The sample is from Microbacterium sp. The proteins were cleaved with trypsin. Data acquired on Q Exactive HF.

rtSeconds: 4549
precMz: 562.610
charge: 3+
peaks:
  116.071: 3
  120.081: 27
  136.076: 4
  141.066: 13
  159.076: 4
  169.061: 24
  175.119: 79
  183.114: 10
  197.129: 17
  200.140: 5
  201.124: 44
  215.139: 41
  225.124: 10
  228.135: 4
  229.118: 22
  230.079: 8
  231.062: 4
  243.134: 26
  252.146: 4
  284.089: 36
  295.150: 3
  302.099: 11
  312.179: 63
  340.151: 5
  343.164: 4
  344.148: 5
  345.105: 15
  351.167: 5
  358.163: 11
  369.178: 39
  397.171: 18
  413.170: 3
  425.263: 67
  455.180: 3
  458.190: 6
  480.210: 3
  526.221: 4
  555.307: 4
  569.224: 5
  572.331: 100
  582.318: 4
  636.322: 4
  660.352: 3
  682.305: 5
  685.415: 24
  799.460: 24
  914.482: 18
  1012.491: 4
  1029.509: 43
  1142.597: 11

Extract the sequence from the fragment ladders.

The precursor m/z of 562.610 at charge 3+ translates to a neutral mass of 1684.808 Da.

y-ion series, C-terminus onward, starting at 19.018 (water plus a proton):
y1 175.119: +156.101 = R
y2 312.179: +137.060 = H
y3 425.263: +113.084 = L/I
y4 572.331: +147.068 = F
y5 685.415: +113.084 = L/I
y6 799.460: +114.045 = N
y7 914.482: +115.022 = D
y8 1029.509: +115.027 = D
y9 1142.597: +113.088 = L/I
Interval from the last y ion to the full peptide (MH+): 543.22 = residues left unassigned

That gives {543.22}LDDNLFLHR; these steps do not settle the rest. Mass does not tell L from I, so L stands for either.

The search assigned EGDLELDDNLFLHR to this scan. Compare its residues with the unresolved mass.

EGDLE weighs 543.218, for the gap of 543.22.
Whole peptide: calculated 1684.806 Da, measured 1684.808.

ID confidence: 99%
Matched peaks: Imm-F 120.08 | a2 159.08 | b2-H2O 169.06 | y1 175.12 | internal NL-CO 200.14 | internal DL-CO 201.12 | internal LE-CO 215.14 | internal LE-H2O 225.12 | internal NL 228.14 | internal DL 229.12 | internal DN 230.08 | internal DD 231.06 | internal LE 243.13 | b3-H2O 284.09 | y2-NH3 295.15 | b3 302.10 | y2 312.18 | internal DLE-H2O 340.15 | internal DNL 343.16 | internal LDD 344.15 | internal DDN 345.11 | internal DLE 358.16 | b4-H2O 397.17 | y3 425.26 | internal LDDN 458.19 | y4-NH3 555.31 | y4 572.33 | y10++ 636.32 | y5 685.42 | y6 799.46 | y7 914.48 | y8-NH3 1012.49 | y8 1029.51 | y9 1142.60